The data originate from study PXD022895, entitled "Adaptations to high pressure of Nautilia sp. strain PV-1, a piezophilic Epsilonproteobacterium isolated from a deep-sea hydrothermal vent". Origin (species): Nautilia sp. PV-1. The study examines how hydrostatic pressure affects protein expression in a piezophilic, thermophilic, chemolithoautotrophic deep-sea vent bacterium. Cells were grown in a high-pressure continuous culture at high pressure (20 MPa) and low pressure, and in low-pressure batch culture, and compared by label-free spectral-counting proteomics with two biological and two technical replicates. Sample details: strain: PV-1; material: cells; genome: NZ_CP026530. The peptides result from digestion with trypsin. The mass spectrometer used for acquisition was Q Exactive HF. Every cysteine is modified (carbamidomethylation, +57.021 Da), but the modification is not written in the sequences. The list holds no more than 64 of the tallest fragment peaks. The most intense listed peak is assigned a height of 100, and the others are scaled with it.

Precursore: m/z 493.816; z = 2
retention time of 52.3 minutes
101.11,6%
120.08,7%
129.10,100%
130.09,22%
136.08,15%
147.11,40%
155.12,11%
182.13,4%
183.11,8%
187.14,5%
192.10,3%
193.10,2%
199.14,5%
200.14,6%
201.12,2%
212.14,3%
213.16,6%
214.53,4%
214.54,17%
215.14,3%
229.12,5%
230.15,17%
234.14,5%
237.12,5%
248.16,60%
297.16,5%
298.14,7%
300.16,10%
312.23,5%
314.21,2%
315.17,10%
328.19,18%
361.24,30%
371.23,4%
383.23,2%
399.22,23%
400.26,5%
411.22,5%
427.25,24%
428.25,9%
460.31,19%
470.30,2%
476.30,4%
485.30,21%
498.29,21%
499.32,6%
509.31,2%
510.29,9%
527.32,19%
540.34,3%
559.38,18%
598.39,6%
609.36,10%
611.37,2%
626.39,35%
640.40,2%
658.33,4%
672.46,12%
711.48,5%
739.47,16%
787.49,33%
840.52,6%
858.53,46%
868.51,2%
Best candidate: KADIVVITK
How sure: 0.99
Alternatives: none
Calculated monoisotopic mass: 985.6172 Da
Protein match: Hydrogenase accessory protein HypB (hypB, B9L932)
Position in protein: 170-178
Order taken from the database: none
Peaks accounted for:
ion	m/z
a1	101.11
y1-18	129.10
y1-17	130.09
y1	147.11
b2-18	182.13
b2-17	183.11
int IT-28	187.14
int VV	199.14
b2	200.14
int DI-28	201.12
int IV	213.16
int IT	215.14
int DI	229.12
y2-18	230.15
y2	248.16
b3-18	297.16
b3-17	298.14
int ADI	300.16
int IVV	312.23
int VIT	314.21
b3	315.17
int DIV	328.19
y3	361.24
int ADIV	399.22
a4	400.26
b4-17	411.22
int DIVV	427.25
b4	428.25
y4	460.31
precursor-17^2+	485.30
a5	499.32
b5-18	509.31
b5-17	510.29
b5	527.32
y5	559.38
a6	598.39
b6-17	609.36
b6	626.39
y6	672.46
a7	711.48
b7	739.47
y7	787.49
b8	840.52
y8	858.53